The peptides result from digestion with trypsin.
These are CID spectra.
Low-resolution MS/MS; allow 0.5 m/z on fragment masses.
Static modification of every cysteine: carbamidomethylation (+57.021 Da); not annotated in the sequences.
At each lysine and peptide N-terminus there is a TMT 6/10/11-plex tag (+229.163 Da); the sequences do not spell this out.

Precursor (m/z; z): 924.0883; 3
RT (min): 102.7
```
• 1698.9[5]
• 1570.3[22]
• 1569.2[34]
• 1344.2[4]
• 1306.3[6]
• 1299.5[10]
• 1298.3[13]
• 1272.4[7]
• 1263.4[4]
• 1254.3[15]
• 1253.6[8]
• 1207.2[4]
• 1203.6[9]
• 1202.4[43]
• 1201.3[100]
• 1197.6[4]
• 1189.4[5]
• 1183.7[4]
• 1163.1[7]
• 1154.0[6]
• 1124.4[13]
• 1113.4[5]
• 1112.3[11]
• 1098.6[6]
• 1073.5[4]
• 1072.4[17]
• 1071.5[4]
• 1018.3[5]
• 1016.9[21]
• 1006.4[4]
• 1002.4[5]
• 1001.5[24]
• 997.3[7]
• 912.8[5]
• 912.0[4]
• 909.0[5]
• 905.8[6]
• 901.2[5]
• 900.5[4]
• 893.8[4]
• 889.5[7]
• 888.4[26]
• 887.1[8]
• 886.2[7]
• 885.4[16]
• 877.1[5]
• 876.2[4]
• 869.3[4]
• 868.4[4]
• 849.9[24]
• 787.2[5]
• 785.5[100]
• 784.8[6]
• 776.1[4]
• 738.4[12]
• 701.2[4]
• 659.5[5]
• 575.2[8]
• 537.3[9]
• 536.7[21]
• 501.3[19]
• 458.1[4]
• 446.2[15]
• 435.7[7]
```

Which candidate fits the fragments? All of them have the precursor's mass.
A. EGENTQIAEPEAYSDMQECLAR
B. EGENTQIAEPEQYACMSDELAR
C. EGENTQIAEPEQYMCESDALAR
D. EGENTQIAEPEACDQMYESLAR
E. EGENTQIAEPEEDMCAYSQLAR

Answer: D
Matched b and y ions stand at 15 for A, 13 for B, 13 for C, 20 for D and 13 for E.

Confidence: firm, 99%
Matched peaks: y13^2 785.5 | b9 1201.3 | b9 13C 1202.4 | y13 1569.2 | b6 888.4 | b7 1001.5 | y14^2 849.9 | y13 13C 1570.3 | b16^2 1016.9 | b8^2 536.7 | b7^2 501.3 | b8 1072.4 | y15^2 885.4 | y4 446.2 | y10-H2O or b20-H2O^2 1254.3 | b21^2 or b10 1298.3 | y6 738.4 | y9 1112.3 | y5 575.2 | y8 997.3 | b18^2 1163.1 | y10 1272.4 | b6 13C 889.5 | b18-H2O^2 1154.0 | b17^2 1098.6 | b7 13C 1002.4 | b8 13C 1073.5